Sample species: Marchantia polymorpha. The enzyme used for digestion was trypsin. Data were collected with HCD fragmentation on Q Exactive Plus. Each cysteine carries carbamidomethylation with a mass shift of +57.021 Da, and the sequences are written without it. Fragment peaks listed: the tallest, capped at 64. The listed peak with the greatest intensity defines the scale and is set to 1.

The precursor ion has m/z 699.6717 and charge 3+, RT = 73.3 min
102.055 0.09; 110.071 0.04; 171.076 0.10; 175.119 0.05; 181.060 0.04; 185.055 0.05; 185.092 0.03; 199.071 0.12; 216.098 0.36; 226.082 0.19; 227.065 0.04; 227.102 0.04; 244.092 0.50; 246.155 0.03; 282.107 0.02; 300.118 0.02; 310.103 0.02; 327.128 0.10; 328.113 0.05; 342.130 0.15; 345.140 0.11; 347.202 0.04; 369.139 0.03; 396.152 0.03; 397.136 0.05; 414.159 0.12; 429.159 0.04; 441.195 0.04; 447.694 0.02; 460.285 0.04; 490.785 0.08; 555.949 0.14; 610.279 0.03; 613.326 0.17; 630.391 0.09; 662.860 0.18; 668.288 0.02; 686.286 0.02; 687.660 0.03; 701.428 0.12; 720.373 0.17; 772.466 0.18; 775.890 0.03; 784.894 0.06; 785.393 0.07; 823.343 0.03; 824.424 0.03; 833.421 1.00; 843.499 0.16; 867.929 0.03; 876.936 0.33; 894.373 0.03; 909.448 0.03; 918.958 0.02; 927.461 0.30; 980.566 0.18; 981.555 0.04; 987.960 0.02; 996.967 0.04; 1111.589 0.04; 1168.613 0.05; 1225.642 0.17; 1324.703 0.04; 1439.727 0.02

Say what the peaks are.
imm. E 102.055 | imm. H 110.071 | y1 175.119 | internal SP 185.092 | a2 216.098 | b2-H2O 226.082 | b2-NH3 227.065 | internal PE 227.102 | b2 244.092 | y2 246.155 | b3-H2O 327.128 | b3-NH3 328.113 | internal PED 342.130 | b3 345.140 | y3 347.202 | b4-H2O 414.159 | internal SPED 429.159 | internal PEDV 441.195 | y4 460.285 | y10^2+ 490.785 | y13^2+ 613.326 | y6 630.391 | y14^2+ 662.860 | y7 701.428 | y15^2+ 720.373 | y8 772.466 | y16-H2O^2+ 775.890 | y16^2+ 784.894 | y16^2+ isotope 785.393 | y17^2+ 833.421 | y9 843.499 | y18-H2O^2+ 867.929 | y18^2+ 876.936 | y19^2+ 927.461 | y10 980.566 | y12 1168.613 | y13 1225.642 | y14 1324.703 | y15 1439.727

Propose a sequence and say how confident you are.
{"NETSPEDVGGMHAAAGILTAR": "almost certain"}

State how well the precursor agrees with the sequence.
Calculation gives m/z 699.6725, hence an error of -1.1 ppm.